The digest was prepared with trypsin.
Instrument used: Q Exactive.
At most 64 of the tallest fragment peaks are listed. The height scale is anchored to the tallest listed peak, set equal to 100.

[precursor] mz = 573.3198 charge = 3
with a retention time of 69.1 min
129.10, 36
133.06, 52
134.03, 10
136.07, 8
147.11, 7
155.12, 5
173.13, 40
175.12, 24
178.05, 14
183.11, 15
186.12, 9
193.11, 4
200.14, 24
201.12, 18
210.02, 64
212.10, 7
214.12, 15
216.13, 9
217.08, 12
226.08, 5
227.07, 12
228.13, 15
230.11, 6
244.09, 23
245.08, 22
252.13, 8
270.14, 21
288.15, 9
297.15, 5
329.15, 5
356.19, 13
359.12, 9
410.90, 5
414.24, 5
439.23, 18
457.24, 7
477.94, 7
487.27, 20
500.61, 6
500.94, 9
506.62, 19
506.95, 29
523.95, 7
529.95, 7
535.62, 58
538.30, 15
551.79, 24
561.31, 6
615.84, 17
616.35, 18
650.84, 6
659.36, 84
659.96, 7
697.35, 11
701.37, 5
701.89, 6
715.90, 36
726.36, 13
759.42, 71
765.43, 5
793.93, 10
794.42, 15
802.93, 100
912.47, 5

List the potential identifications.
ISSLSKEGLIERTER, almost certain, 99%

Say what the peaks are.
- 175.12: y1
- 561.31: y4
- 487.27: y8++
- 551.79: y9++
- 615.84: y10++
- 659.36: y11++
- 715.90: y12++
- 759.42: y13++
- 506.62: y13+++
- 802.93: y14++
- 535.62: y14+++
- 201.12: b2
- 288.15: b3
- 650.84: y11-NH3++
- 793.93: y14-H2O++
- 794.42: y14-NH3++
- 183.11: b2-H2O
- 270.14: b3-H2O
- 173.13: a2
- 216.13: int(SK)
- 506.95: y13+++ 13C
- 616.35: y10++ 13C